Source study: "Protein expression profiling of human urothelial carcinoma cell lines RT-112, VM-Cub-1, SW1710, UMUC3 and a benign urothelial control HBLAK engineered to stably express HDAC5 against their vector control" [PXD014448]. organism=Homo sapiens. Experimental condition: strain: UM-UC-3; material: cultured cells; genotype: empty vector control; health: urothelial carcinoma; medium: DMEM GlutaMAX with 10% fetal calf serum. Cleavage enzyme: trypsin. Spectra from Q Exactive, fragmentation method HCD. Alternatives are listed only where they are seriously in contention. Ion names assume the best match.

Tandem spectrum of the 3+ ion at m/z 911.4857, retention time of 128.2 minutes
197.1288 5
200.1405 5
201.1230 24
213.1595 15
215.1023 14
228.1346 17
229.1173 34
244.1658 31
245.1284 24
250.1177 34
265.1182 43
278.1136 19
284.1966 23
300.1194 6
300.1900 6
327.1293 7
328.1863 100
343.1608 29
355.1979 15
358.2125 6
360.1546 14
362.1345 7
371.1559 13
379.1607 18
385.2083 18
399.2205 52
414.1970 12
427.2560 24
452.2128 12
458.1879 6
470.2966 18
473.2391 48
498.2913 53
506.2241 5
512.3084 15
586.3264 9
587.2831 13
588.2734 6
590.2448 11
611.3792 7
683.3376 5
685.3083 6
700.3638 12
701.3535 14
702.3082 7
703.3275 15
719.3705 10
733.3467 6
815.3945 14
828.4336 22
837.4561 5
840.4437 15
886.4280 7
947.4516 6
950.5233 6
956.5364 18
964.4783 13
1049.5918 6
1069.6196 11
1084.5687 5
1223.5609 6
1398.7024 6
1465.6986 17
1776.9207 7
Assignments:
m/z 244.1658: y2
m/z 828.4336: y7
m/z 956.5364: y8
m/z 1069.6196: y9
m/z 1223.5609: b10
m/z 1465.6986: b12
m/z 733.3467: b12 2+
m/z 1776.9207: b15
m/z 355.1979: y3-H2O
Possible identities:
1. YGNFDILRDELEVVLKDVLQEPK (confidence 0.90)
Mods: none | Theoretical neutral mass: 2731.4432 Da | Share of listed intensity explained: 13% | Bond coverage: 6 of 22 | Observed mass: 2731.435 Da